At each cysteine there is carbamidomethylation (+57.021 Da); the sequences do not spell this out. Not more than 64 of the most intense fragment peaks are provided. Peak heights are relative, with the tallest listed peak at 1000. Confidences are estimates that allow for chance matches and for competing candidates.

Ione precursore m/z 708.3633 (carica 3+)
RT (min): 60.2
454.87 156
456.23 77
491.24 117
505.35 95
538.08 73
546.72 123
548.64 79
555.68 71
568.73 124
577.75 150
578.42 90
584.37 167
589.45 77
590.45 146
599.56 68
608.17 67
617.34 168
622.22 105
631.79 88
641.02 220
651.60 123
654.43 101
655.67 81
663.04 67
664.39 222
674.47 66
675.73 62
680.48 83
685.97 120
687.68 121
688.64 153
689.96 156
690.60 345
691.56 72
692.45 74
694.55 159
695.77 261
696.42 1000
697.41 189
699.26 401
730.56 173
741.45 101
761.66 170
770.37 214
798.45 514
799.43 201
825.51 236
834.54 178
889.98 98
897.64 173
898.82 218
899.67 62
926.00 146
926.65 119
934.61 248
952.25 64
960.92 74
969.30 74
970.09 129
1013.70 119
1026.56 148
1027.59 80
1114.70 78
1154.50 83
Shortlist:
1) TR[+10.0083]NPANPFTTSTLQQEAAR[+10.0083] | high, 98%
PTMs: a heavy SILAC label on R2 and a heavy SILAC label on R19; Molecular formula: C76[13C]12H143N21[15N]8O31; Theoretical neutral mass: 2122.0670 Da; Precursor mass error: +0.5 ppm; Explained intensity: 23%; Cleavages seen: 9 of 18; Observed mass: 2122.068 Da
Annotation:
  456.23 y4+
  505.35 b9++
  584.37 y5+
  641.02 b12-H2O++
  664.39 b6+
  730.56 y13++
  770.37 b14++
  825.51 y7+
  834.54 b15++
  926.65 y8+
  934.61 b17++
  970.09 b18++
  1013.70 y9+
  1114.70 y10+

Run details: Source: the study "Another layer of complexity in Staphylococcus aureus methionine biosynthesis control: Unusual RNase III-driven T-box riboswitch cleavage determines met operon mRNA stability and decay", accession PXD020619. This one is from Staphylococcus aureus subsp. aureus str. Newman. Enzymatic digestion was performed using trypsin. The fragments were produced by CID. Fragment tolerance: 0.5 m/z.